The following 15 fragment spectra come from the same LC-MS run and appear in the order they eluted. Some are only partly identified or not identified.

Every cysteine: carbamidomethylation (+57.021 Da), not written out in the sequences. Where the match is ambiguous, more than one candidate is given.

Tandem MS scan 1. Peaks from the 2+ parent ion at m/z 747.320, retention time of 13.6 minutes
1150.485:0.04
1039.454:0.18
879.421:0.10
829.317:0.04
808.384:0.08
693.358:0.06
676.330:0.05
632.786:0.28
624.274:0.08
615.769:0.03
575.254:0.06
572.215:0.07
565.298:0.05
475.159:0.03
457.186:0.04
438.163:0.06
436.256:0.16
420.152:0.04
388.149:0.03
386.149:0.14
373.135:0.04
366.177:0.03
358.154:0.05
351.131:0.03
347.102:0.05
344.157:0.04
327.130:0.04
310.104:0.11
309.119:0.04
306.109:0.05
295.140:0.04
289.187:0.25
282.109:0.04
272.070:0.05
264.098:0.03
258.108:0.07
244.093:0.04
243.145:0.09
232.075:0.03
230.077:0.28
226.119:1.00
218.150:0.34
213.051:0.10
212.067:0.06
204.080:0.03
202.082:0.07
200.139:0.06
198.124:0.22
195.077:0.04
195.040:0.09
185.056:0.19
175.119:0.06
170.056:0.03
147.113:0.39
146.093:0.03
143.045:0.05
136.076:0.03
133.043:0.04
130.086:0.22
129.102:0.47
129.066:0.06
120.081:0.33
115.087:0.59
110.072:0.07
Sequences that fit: {"DNPQCADQEFAAK": "99%"}
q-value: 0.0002
Ions assigned: F immonium = 120.081 | y1-H2O+ = 129.102 | y1-NH3+ = 130.086 | C(cam) immonium = 133.043 | y1+ = 147.113 | PQ-CO internal = 198.124 | y2-H2O+ = 200.139 | a2+ = 202.082 | CA-CO internal = 204.080 | b2-H2O+ = 212.067 | b2-NH3+ = 213.051 | y2+ = 218.150 | PQ internal = 226.119 | b2+ = 230.077 | CA internal = 232.075 | DQ internal = 244.093 | QE internal = 258.108 | y3+ = 289.187 | b3-H2O+ = 309.119 | b3-NH3+ = 310.104 | b3+ = 327.130 | CAD internal = 347.102 | DQE internal = 373.135 | PQC internal = 386.149 | y4+ = 436.256 | b4-NH3+ = 438.163 | PQCA internal = 457.186 | QCAD internal = 475.159 | y5+ = 565.298 | PQCAD internal = 572.215 | y10-H2O++ = 575.254 | y11-NH3++ = 624.274 | y11++ = 632.786 | y6-NH3+ = 676.330 | y6+ = 693.358 | y7+ = 808.384 | y8+ = 879.421 | y9+ = 1039.454 | y10-NH3+ = 1150.485

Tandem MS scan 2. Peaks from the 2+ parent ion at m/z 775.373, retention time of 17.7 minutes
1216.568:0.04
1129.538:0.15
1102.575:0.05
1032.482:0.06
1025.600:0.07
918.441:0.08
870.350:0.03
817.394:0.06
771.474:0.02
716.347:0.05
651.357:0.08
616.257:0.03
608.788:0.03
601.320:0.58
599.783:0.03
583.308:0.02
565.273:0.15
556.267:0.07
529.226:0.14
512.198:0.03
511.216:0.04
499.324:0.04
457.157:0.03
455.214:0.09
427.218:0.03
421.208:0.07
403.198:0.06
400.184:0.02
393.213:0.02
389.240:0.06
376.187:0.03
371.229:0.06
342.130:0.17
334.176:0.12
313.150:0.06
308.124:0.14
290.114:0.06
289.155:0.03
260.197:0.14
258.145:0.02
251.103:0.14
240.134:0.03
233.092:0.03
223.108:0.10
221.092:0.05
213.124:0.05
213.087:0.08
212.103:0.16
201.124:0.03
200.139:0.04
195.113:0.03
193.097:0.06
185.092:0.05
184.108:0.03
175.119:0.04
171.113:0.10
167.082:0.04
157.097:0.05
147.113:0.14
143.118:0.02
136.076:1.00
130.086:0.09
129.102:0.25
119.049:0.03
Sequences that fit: {"LGYSPNTTDPDEIK": "99%"}
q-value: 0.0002
Ions assigned: y1-H2O+ = 129.102 | y1-NH3+ = 130.086 | Y immonium = 136.076 | a2+ = 143.118 | y1+ = 147.113 | SP-CO internal = 157.097 | SP-H2O internal = 167.082 | b2+ = 171.113 | PN-CO internal = 184.108 | SP internal = 185.092 | GY-CO internal = 193.097 | PN internal = 212.103 | DP internal = 213.087 | GY internal = 221.092 | YS-CO internal = 223.108 | YS-H2O internal = 233.092 | YS internal = 251.103 | y2+ = 260.197 | GYS-H2O internal = 290.114 | GYS internal = 308.124 | PNT internal = 313.150 | b3+ = 334.176 | PDE internal = 342.130 | y3-H2O+ = 371.229 | y3+ = 389.240 | a4+ = 393.213 | SPNT internal = 400.184 | b4-H2O+ = 403.198 | b4+ = 421.208 | PDEI internal = 455.214 | DPDE internal = 457.157 | PNTTD internal = 529.226 | y10-H2O++ = 556.267 | y10++ = 565.273 | y5-H2O+ = 583.308 | y11-H2O++ = 599.783 | y5+ = 601.320 | y11++ = 608.788 | y6+ = 716.347 | y7+ = 817.394 | y8+ = 918.441 | y9+ = 1032.482 | y10+ = 1129.538 | y11+ = 1216.568

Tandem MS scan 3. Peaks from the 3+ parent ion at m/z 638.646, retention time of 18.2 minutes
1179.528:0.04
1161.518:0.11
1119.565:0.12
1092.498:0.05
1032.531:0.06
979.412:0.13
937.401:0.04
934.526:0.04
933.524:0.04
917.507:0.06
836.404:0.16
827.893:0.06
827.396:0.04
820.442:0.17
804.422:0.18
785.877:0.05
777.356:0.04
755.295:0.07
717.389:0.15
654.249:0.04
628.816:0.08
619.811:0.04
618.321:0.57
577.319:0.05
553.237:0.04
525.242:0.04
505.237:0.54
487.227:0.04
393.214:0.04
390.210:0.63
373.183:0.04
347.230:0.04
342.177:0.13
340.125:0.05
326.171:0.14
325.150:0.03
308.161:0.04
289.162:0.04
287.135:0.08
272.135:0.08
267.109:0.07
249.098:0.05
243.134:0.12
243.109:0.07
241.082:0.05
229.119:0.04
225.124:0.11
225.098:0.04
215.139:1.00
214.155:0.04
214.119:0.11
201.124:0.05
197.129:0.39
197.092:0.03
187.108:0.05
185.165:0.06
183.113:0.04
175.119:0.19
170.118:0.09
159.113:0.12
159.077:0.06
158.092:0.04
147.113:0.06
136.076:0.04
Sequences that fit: {"EITGQEHSDLSVLDTNR": "99%"}
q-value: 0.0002
Ions assigned: y1-NH3+ = 158.092 | TG internal = 159.077 | SV-CO internal = 159.113 | y1+ = 175.119 | LS-H2O internal = 183.113 | SV internal = 187.108 | LS internal = 201.124 | a2+ = 215.139 | HS internal = 225.098 | b2-H2O+ = 225.124 | DL internal = 229.119 | b2+ = 243.134 | EH-H2O internal = 249.098 | EH internal = 267.109 | y2-NH3+ = 272.135 | TGQ internal = 287.135 | y2+ = 289.162 | b3-H2O+ = 326.171 | HSD internal = 340.125 | y3-NH3+ = 373.183 | y3+ = 390.210 | y4-H2O+ = 487.227 | y4+ = 505.237 | y5+ = 618.321 | y11-H2O++ = 619.811 | y11++ = 628.816 | y6+ = 717.389 | b7-H2O+ = 777.356 | y14++ = 785.877 | y7+ = 804.422 | y15-H2O++ = 827.396 | y15-NH3++ = 827.893 | y15++ = 836.404 | y8+ = 917.507 | b9-H2O+ = 979.412 | y9+ = 1032.531 | b10-H2O+ = 1092.498 | y10+ = 1119.565 | b11-H2O+ = 1179.528
Likely co-fragmented peptide: VNQIGSVTESIK/2 at m/z 637.85, with y1+ = 147.113 | b2+ = 214.119 | b3+ = 342.177 | y3+ = 347.230 | y5+ = 577.319 | y8+ = 820.442 | y9+ = 933.524

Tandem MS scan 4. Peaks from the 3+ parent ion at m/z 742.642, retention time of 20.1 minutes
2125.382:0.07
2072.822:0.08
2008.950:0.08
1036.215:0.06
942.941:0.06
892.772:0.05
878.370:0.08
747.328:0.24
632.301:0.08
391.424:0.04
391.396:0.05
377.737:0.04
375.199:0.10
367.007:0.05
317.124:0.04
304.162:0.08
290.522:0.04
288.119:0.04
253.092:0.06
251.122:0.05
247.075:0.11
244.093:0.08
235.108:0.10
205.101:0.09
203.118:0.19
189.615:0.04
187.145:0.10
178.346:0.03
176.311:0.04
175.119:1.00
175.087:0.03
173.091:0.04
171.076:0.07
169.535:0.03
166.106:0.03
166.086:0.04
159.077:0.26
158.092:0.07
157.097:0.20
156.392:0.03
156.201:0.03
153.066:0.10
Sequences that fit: {"TGEVHDGASTMDFMDQEAER": "90%"}
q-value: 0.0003
Ions assigned: y1-NH3+ = 158.092 | b2+ = 159.077 | y1+ = 175.119 | DQ internal = 244.093 | MD internal = 247.075 | HD internal = 253.092 | b3+ = 288.119 | y2+ = 304.162 | y3+ = 375.199 | y5+ = 632.301 | y6+ = 747.328 | y7+ = 878.370

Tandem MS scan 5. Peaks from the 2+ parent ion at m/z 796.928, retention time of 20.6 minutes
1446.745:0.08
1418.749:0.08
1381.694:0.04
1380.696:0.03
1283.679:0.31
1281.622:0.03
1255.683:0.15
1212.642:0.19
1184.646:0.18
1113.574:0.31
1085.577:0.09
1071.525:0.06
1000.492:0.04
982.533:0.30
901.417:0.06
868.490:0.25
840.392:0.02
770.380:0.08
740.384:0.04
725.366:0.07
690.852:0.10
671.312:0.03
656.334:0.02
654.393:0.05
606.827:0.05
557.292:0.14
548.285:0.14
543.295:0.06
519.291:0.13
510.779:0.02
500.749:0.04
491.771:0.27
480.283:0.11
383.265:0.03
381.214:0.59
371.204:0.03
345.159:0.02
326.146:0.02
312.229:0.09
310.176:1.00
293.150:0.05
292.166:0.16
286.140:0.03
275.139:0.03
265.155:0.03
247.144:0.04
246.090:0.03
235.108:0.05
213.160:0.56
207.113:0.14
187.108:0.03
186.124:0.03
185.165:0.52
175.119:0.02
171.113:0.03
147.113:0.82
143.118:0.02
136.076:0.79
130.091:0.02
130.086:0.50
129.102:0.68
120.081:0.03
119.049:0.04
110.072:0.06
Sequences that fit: {"IVVADRVDNMVAYK": "99%"}
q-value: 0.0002
Ions assigned: y1-H2O+ = 129.102 | y1-NH3+ = 130.086 | Y immonium = 136.076 | VA-CO internal = 143.118 | y1+ = 147.113 | VA internal = 171.113 | a2+ = 185.165 | AY-CO internal = 207.113 | b2+ = 213.160 | AY internal = 235.108 | NM internal = 246.090 | VAD internal = 286.140 | y2-H2O+ = 292.166 | y2-NH3+ = 293.150 | y2+ = 310.176 | b3+ = 312.229 | NMV internal = 345.159 | DRV internal = 371.204 | y3+ = 381.214 | b4+ = 383.265 | y4+ = 480.283 | b9++ = 491.771 | y9++ = 548.285 | b10++ = 557.292 | b11++ = 606.827 | b6+ = 654.393 | y12++ = 690.852 | y6+ = 725.366 | y13++ = 740.384 | y7+ = 840.392 | b8+ = 868.490 | b9+ = 982.533 | a10+ = 1085.577 | b10+ = 1113.574 | a11+ = 1184.646 | b11+ = 1212.642 | a12+ = 1255.683 | y11+ = 1281.622 | b12+ = 1283.679 | y12+ = 1380.696 | y12+ isotope = 1381.694 | a13+ = 1418.749 | b13+ = 1446.745

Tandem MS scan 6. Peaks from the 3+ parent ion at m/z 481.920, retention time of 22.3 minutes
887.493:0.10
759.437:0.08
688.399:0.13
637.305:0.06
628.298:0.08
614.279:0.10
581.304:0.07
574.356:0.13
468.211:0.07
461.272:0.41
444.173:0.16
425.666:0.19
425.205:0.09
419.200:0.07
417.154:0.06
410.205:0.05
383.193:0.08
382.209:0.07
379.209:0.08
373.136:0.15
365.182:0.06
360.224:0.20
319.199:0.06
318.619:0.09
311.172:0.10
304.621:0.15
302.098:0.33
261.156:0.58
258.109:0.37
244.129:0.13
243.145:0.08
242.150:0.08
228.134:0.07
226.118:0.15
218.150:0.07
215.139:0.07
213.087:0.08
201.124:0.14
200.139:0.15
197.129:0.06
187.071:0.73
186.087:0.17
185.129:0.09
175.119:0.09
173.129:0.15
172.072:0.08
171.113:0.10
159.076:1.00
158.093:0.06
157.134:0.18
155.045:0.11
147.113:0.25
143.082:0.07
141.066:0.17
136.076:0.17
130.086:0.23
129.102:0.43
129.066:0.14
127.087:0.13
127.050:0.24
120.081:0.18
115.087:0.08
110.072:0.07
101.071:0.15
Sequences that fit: {"DADAALGAANITVNK": "99%"}
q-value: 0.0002
Ions assigned: GA-CO internal = 101.071 | AA-CO internal = 115.087 | GA internal = 129.066 | y1-H2O+ = 129.102 | y1-NH3+ = 130.086 | AA internal = 143.082 | y1+ = 147.113 | AL-CO internal = 157.134 | AN-CO internal = 158.093 | a2+ = 159.076 | LG internal = 171.113 | TV-CO internal = 173.129 | AL internal = 185.129 | AN internal = 186.087 | b2+ = 187.071 | IT-H2O internal = 197.129 | NI-CO internal = 200.139 | TV internal = 201.124 | IT internal = 215.139 | NI internal = 228.134 | ALG internal = 242.150 | y2-H2O+ = 243.145 | y2-NH3+ = 244.129 | ADA internal = 258.109 | y2+ = 261.156 | b3+ = 302.098 | y3+ = 360.224 | b4+ = 373.136 | b5+ = 444.173 | y4+ = 461.272 | y5+ = 574.356 | b7+ = 614.279 | y6+ = 688.399 | y7+ = 759.437 | y9+ = 887.493

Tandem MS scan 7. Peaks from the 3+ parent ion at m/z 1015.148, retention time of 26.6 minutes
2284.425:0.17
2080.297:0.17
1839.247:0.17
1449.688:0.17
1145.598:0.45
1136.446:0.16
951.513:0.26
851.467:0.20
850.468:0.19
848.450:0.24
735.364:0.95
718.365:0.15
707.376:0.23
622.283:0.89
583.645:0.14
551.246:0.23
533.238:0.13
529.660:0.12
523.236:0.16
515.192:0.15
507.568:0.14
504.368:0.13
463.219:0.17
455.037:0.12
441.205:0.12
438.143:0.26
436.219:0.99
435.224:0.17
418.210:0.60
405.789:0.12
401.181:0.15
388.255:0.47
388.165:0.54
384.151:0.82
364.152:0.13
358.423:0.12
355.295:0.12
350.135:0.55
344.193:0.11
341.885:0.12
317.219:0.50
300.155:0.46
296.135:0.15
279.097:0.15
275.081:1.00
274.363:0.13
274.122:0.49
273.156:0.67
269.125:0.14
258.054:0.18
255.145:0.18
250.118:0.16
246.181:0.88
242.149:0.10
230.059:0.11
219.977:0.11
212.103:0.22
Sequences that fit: {"SGKYDAIICNYPNGDMVGHTGIYEAAVK": "90%"}
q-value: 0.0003
Ions assigned: PN internal = 212.103 | AAV internal = 242.149 | y2+ = 246.181 | b3-H2O+ = 255.145 | PNG internal = 269.125 | b3+ = 273.156 | IC internal = 274.122 | CN internal = 275.081 | YD internal = 279.097 | GHT internal = 296.135 | DAI internal = 300.155 | y3+ = 317.219 | YDA internal = 350.135 | YEA internal = 364.152 | PNGD internal = 384.151 | ICN internal = 388.165 | y4+ = 388.255 | b4-H2O+ = 418.210 | TGIY internal = 435.224 | b4+ = 436.219 | CNY internal = 438.143 | YDAI internal = 463.219 | PNGDM internal = 515.192 | b5-H2O+ = 533.238 | b5+ = 551.246 | b6+ = 622.283 | a7+ = 707.376 | b7+ = 735.364 | b8+ = 848.450 | y8+ = 850.468 | y8+ isotope = 851.467 | y9+ = 951.513 | y11+ = 1145.598

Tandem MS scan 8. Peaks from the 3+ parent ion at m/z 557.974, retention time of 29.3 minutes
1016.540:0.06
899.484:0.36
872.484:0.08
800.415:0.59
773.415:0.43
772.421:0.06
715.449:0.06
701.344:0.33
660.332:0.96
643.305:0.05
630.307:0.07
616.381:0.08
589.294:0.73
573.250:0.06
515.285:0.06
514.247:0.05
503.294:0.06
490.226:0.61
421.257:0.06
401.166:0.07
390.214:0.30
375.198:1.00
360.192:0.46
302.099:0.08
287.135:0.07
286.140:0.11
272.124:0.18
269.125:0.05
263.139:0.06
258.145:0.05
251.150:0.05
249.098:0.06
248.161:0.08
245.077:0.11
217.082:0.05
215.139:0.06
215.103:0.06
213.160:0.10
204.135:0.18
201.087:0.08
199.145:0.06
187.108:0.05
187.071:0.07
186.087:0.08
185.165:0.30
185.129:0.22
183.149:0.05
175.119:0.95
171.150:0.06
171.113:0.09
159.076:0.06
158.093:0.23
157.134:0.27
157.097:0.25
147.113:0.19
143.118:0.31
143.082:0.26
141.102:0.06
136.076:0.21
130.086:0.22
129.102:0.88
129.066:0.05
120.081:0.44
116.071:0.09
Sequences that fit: {"KGDEISAVVLAVDAER": "90%"}
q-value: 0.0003
Ions assigned: AV-CO internal = 143.118 | LA-CO internal = 157.134 | y1-NH3+ = 158.093 | SA internal = 159.076 | AV internal = 171.113 | VV-CO internal = 171.150 | y1+ = 175.119 | LA internal = 185.129 | VL-CO internal = 185.165 | DA internal = 187.071 | VD-CO internal = 187.108 | VV internal = 199.145 | AE internal = 201.087 | VL internal = 213.160 | VD internal = 215.103 | DE-CO internal = 217.082 | DE internal = 245.077 | SAV internal = 258.145 | b5-H2O++ = 263.139 | AVD internal = 286.140 | y2-NH3+ = 287.135 | GDE internal = 302.099 | y3+ = 375.198 | y4+ = 490.226 | y5+ = 589.294 | b6+ = 630.307 | y6-NH3+ = 643.305 | y6+ = 660.332 | b7+ = 701.344 | a8+ = 772.421 | y7+ = 773.415 | b8+ = 800.415 | y8+ = 872.484 | b9+ = 899.484

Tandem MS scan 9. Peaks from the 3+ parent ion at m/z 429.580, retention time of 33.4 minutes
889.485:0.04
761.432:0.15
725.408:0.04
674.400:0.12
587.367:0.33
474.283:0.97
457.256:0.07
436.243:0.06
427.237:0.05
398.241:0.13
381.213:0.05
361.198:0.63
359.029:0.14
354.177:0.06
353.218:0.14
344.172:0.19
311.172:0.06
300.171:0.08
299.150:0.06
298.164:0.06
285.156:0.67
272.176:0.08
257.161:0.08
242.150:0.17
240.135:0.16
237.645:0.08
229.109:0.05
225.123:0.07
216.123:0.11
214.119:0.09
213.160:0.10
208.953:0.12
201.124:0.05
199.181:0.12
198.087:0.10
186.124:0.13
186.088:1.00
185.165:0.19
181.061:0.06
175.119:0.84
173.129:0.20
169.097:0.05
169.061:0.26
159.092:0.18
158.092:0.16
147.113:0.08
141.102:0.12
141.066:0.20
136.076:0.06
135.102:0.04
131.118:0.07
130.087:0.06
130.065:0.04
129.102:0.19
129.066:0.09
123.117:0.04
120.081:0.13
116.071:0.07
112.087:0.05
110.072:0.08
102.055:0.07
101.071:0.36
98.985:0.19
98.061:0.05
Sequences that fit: {"ANVLQSSILWR": "99%"}
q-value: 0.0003
Ions assigned: Q immonium = 101.071 | R-NH3 immonium = 112.087 | a2+ = 158.092 | W immonium = 159.092 | b2-NH3+ = 169.061 | SI-CO internal = 173.129 | y1+ = 175.119 | VL-CO internal = 185.165 | b2+ = 186.088 | NV-CO internal = 186.124 | SI internal = 201.124 | VL internal = 213.160 | NV internal = 214.119 | y3++ = 237.645 | LQ internal = 242.150 | a3+ = 257.161 | LW-CO internal = 272.176 | b3+ = 285.156 | LW internal = 300.171 | y2-NH3+ = 344.172 | y2+ = 361.198 | b4+ = 398.241 | y7-H2O++ = 436.243 | y3-NH3+ = 457.256 | y3+ = 474.283 | y4+ = 587.367 | y5+ = 674.400 | y6+ = 761.432 | y7+ = 889.485

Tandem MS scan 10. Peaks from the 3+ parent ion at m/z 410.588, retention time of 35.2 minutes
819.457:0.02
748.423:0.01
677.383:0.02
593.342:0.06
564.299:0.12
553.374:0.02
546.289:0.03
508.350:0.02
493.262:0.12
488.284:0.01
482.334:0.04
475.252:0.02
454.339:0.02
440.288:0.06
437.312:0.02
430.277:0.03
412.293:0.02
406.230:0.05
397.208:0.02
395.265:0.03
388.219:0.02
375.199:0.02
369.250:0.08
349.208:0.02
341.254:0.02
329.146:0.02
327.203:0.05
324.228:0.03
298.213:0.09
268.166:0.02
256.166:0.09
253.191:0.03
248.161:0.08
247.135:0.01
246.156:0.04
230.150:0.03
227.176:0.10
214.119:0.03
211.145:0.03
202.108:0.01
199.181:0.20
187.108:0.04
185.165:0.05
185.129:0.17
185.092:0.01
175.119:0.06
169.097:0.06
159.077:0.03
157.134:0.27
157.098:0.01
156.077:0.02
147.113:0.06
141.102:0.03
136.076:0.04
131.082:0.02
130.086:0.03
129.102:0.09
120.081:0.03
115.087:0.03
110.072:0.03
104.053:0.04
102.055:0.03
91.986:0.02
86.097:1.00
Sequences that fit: {"ALLLAALASGTTK": "99%"}
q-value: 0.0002
Ions assigned: L/I immonium = 86.097 | y1-H2O+ = 129.102 | y1-NH3+ = 130.086 | AS-CO internal = 131.082 | y1+ = 147.113 | a2+ = 157.134 | AS internal = 159.077 | b2+ = 185.129 | LL-CO internal = 199.181 | LL internal = 227.176 | y2-H2O+ = 230.150 | y5++ = 247.135 | y2+ = 248.161 | LAA internal = 256.166 | b3+ = 298.213 | AALA internal = 327.203 | y3+ = 349.208 | LLAA internal = 369.250 | y4-H2O+ = 388.219 | y4+ = 406.230 | a5+ = 454.339 | y5-H2O+ = 475.252 | b5+ = 482.334 | y5+ = 493.262 | y6-H2O+ = 546.289 | b6+ = 553.374 | y6+ = 564.299 | y7+ = 677.383 | y8+ = 748.423 | y9+ = 819.457

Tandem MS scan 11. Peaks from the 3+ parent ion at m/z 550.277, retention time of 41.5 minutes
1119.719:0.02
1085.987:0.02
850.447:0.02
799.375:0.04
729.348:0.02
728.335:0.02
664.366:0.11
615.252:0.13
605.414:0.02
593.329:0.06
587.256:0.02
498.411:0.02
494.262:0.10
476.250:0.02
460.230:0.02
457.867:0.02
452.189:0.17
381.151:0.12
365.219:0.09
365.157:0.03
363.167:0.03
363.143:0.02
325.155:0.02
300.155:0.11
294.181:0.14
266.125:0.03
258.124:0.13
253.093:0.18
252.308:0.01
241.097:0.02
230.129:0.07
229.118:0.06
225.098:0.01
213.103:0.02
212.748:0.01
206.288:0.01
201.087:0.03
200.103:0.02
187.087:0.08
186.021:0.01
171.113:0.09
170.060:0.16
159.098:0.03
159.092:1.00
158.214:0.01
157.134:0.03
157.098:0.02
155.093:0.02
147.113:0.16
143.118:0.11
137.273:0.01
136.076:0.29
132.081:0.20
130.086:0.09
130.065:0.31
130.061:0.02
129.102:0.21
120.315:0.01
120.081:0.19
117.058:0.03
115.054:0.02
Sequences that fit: {"DHQAYLAWAVEAFK": "99%"}
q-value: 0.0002
Ions assigned: F immonium = 120.081 | y1-H2O+ = 129.102 | y1-NH3+ = 130.086 | Y immonium = 136.076 | AV-CO internal = 143.118 | y1+ = 147.113 | W immonium = 159.092 | AV internal = 171.113 | QA internal = 200.103 | EA internal = 201.087 | a2+ = 225.098 | VE internal = 229.118 | AW-CO internal = 230.129 | b2+ = 253.093 | AW internal = 258.124 | HQ internal = 266.125 | y2+ = 294.181 | AVE internal = 300.155 | b3-H2O+ = 363.143 | QAY internal = 363.167 | y3+ = 365.219 | b3+ = 381.151 | b4+ = 452.189 | y4-H2O+ = 476.250 | y4+ = 494.262 | a5+ = 587.256 | y5+ = 593.329 | b5+ = 615.252 | y6+ = 664.366 | b6+ = 728.335 | b7+ = 799.375 | y7+ = 850.447

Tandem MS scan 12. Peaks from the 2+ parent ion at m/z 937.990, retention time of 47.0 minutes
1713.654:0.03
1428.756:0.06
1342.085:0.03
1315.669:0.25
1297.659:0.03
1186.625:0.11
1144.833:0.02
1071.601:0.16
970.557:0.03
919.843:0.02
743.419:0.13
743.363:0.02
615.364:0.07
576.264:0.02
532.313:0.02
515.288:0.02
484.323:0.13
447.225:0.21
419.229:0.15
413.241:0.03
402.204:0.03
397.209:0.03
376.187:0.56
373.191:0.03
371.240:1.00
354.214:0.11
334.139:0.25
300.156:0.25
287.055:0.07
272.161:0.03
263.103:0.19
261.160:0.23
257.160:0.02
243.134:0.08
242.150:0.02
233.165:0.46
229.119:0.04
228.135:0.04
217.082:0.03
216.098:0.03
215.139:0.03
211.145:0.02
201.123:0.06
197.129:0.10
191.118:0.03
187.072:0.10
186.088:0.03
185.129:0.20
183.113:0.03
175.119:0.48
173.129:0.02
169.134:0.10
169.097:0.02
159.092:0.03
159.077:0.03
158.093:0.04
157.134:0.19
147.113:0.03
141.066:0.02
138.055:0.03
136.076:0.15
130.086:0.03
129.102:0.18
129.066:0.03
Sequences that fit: {"LFDAIEDTNIQMIPVR": "99%"}
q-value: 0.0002
Ions assigned: AI-CO internal = 157.134 | y1-NH3+ = 158.093 | DA-CO internal = 159.077 | PV-CO internal = 169.134 | y1+ = 175.119 | AI internal = 185.129 | DA internal = 187.072 | PV internal = 197.129 | IP internal = 211.145 | IE-CO internal = 215.139 | TN internal = 216.098 | DT internal = 217.082 | NI internal = 228.135 | a2+ = 233.165 | IQ internal = 242.150 | IE internal = 243.134 | y2-NH3+ = 257.160 | b2+ = 261.160 | FD internal = 263.103 | DAI internal = 300.156 | FDA internal = 334.139 | y3-NH3+ = 354.214 | y3+ = 371.240 | IQM internal = 373.191 | b3+ = 376.187 | a4+ = 419.229 | b4+ = 447.225 | y4+ = 484.323 | y5+ = 615.364 | y6+ = 743.419 | y8+ = 970.557 | y9+ = 1071.601 | y10+ = 1186.625 | y11-H2O+ = 1297.659 | y11+ = 1315.669 | y12+ = 1428.756

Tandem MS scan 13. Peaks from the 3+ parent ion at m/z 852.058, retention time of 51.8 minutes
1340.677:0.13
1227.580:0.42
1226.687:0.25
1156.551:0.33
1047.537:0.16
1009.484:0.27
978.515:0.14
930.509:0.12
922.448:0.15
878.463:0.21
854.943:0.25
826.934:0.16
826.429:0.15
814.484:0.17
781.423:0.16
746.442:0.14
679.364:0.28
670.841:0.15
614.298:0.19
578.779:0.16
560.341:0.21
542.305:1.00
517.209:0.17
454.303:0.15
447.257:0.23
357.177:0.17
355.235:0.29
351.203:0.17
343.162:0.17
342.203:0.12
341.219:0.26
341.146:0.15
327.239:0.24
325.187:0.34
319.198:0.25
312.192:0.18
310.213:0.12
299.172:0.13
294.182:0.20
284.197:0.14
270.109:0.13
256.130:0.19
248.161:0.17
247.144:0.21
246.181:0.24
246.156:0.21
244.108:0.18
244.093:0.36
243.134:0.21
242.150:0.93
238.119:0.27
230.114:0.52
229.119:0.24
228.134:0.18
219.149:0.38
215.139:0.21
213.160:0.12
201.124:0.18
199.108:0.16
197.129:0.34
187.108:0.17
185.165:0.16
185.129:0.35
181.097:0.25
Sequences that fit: {"ALAGWMCDILDNM(ox)GDESVIQATK": "50%", "ALAGWM(ox)CDILDNMGDESVIQATK": "40%"}
Same sequence; the site is what is uncertain.
Ions assigned (best match): b2+ = 185.129 | y2+ = 248.161 | y3+ = 319.198 | y4+ = 447.257 | y5+ = 560.341 | y7+ = 746.442 | y10+ = 1047.537
Likely co-fragmented peptide: AGLLVELANLPTHPESVPINMLVK/3 at m/z 852.48, with b3+ = 242.150 | y2+ = 246.181 | b4+ = 355.235 | b5+ = 454.303 | y7+ = 814.484 | y11+ = 1226.687

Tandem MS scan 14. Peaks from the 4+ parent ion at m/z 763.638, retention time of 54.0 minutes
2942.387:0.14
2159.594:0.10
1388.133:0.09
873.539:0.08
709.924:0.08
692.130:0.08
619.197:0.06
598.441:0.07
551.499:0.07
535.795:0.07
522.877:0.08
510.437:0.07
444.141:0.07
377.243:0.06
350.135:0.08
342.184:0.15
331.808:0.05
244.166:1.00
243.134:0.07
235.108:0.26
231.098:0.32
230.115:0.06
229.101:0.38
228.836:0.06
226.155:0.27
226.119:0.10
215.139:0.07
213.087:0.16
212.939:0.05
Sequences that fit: {"SFDPMIIETLTEVMAAEGPTLHTHSVPK": "60%"}
Ions assigned: y2-H2O+ = 226.155 | b2+ = 235.108 | y2+ = 244.166 | PMI internal = 342.184 | b3+ = 350.135

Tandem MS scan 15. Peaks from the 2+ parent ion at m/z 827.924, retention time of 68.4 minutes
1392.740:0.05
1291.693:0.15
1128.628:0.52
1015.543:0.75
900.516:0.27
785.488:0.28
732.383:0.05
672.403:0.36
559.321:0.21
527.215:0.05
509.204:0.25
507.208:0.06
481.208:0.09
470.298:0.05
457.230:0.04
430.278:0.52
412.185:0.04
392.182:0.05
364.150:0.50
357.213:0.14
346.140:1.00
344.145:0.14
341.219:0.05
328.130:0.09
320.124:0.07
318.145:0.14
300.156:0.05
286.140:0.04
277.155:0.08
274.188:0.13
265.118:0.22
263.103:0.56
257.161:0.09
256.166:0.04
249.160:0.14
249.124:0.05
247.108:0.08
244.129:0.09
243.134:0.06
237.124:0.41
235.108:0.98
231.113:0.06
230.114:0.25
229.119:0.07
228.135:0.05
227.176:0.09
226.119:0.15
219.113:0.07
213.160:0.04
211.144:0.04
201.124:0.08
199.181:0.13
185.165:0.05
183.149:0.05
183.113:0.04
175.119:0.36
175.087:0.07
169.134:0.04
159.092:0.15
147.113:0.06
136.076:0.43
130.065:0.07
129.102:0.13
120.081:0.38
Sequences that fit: {"DFTYIDDIIEGVVR": "99%"}
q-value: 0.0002
Ions assigned: F immonium = 120.081 | Y immonium = 136.076 | y1+ = 175.119 | II-CO internal = 199.181 | ID-CO internal = 201.124 | II internal = 227.176 | ID internal = 229.119 | FT-H2O internal = 231.113 | a2+ = 235.108 | TY-CO internal = 237.124 | IE internal = 243.134 | TY-H2O internal = 247.108 | FT internal = 249.124 | YI-CO internal = 249.160 | GVV internal = 256.166 | y2-NH3+ = 257.161 | b2+ = 263.103 | TY internal = 265.118 | y2+ = 274.188 | YI internal = 277.155 | EGV internal = 286.140 | IEG internal = 300.156 | IDD internal = 344.145 | b3-H2O+ = 346.140 | b3+ = 364.150 | YID internal = 392.182 | FTY internal = 412.185 | y4+ = 430.278 | IDDI internal = 457.230 | YIDD internal = 507.208 | b4-H2O+ = 509.204 | b4+ = 527.215 | y5+ = 559.321 | y6+ = 672.403 | y7+ = 785.488 | y8+ = 900.516 | y9+ = 1015.543 | y10+ = 1128.628 | y11+ = 1291.693 | y12+ = 1392.740

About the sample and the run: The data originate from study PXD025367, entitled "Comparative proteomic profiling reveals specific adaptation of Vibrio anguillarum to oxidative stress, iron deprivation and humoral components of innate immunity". The sample originates from Vibrio anguillarum. The digest was prepared with trypsin. Mass spectrometer Q Exactive, fragmentation HCD.